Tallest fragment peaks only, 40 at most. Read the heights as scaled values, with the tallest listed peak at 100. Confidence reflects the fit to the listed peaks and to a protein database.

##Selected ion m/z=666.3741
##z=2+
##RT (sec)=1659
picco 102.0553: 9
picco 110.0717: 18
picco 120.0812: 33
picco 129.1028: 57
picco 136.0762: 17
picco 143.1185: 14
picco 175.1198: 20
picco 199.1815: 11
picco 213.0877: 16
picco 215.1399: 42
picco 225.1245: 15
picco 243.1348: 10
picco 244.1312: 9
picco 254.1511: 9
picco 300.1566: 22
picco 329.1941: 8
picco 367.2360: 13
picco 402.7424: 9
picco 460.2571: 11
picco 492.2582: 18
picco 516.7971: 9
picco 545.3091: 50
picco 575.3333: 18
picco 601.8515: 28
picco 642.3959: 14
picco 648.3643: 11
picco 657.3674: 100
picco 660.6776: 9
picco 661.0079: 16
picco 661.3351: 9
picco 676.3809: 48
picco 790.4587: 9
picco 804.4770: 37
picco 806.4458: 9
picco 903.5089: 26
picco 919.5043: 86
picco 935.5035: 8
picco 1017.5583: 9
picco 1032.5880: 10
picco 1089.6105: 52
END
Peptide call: ELGIDKTTLWR - almost certain, 99%
Modified residues: none
Elemental formula: C60H98N16O18
Theoretical neutral mass: 1330.7245 Da
Matched intensity: 64%
Bond coverage: 8 of 10
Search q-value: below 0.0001
Source protein: PAS domain S-box-containing protein (SAMN02745219_02670, A0A1M6JQM9)
Location: 423-433
Peak annotations: [(102.06, "a1+"), (175.12, "y1+"), (215.14, "a2+"), (225.12, "b2-H2O+"), (243.13, "b2+"), (244.13, "int DK"), (300.16, "b3+"), (402.74, "y6++"), (460.26, "y7++"), (516.80, "y8++"), (545.31, "y9++"), (575.33, "y4+"), (601.85, "y10++"), (657.37, "parent-H2O++"), (676.38, "y5+"), (804.48, "y6+"), (919.50, "y7+"), (1032.59, "y8+"), (1089.61, "y9+")]

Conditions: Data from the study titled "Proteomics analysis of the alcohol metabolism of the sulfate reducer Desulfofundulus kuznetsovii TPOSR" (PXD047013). Species of origin: Desulfofundulus sp. TPOSR. Sample conditions: strain: TPOSR (DSM 110707); genome: GCF_011393055.1; material: cells; treatment: lactate (20 mM) as electron donor; time: mid-exponential phase. Protease: trypsin. The measurements used Orbitrap Exploris 480 as the mass spectrometer and HCD for fragmentation.